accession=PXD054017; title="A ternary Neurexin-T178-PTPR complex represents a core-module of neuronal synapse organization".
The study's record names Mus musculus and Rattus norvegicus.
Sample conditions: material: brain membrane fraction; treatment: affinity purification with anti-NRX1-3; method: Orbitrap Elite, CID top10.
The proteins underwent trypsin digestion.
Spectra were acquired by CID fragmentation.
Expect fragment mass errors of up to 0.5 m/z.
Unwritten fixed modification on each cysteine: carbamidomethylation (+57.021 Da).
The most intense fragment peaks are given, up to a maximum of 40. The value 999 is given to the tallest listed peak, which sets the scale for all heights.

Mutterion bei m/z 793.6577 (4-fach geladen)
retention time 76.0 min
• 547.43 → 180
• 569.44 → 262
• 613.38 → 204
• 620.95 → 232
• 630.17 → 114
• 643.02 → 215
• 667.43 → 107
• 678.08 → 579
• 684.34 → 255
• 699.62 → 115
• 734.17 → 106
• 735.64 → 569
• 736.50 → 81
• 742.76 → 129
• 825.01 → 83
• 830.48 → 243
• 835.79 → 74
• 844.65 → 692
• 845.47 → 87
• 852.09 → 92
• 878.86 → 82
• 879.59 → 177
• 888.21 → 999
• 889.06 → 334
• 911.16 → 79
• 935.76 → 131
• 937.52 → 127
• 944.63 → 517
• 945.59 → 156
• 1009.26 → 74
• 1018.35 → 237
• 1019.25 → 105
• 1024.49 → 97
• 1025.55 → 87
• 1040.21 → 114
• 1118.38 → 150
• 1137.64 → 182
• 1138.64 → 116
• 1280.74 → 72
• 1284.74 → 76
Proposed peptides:
1. LLSQNQPS[Formyl]QIFLSMSDNFRPVQPLNNR	80%
2. [Formyl]-LLSQNQPSQIFLSMSDNFRPVQPLNNR	5%
Too few site-determining ions to place the modification firmly.
Precursor neutral mass: 3170.602 Da
Peak assignments, assuming the first: 613.38 y5+ | 937.52 y8+ | 547.43 y9++ | 620.95 y10++ | 678.08 y11++ | 735.64 y12++ | 844.65 y14++ | 888.21 y15++ | 944.63 y16++ | 630.17 y16+++ | 1018.35 y17++ | 830.48 y21+++ | 911.16 y23+++ | 684.34 b6+ | 1024.49 b9+ | 1137.64 b10+ | 1284.74 b11+ | 742.76 b13++ | 852.09 b15++ | 1040.21 b18++ | 1118.38 b19++ | 1009.26 y17-H2O++ | 667.43 b6-NH3+ | 734.17 b13-H2O++